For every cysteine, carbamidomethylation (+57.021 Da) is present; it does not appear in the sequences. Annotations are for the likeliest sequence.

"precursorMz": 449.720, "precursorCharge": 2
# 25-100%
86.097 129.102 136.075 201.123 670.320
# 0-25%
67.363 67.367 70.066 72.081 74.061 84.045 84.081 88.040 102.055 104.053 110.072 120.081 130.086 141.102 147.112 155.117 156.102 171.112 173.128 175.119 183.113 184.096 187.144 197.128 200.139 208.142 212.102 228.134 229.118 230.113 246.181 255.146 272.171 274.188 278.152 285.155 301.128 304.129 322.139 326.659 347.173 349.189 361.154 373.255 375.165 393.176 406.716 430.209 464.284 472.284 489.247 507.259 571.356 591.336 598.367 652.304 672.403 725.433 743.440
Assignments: 74.061 Imm-T | 84.081 Imm-K-17 | 86.097 Imm-L/I | 88.040 a1 | 104.053 Imm-M | 129.102 y1-18 | 130.086 y1-17 | 136.075 Imm-Y | 147.112 y1 | 201.123 a2 | 212.102 GTA-18 internal | 229.118 b2 | 230.113 GTA internal | 278.152 y2 | 304.129 YGT-18 internal | 322.139 YGT internal | 326.659 y6-18^2 | 349.189 y3 | 361.154 GTAM internal | 393.176 YGTA internal | 489.247 y5-18 | 507.259 y5 | 652.304 y6-18 | 670.320 y6
Putative peptide: DLYGTAMK
How sure: very high
Modified residues: none
Calculated monoisotopic mass: 897.4266 Da
Matched intensity: 65%
Cleavages seen: 5 of 7
Protein match: Putative elongation factor 1-gamma (TGGT1_300140, A0A125YG44)
Position in protein: 260-267
Precursor neutral mass: 897.425 Da

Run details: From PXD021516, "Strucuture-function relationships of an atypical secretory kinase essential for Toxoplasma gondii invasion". The sample was prepared from Toxoplasma gondii GT1. Proteolytic enzyme: trypsin. The mass spectrometer used for acquisition was Q Exactive Plus.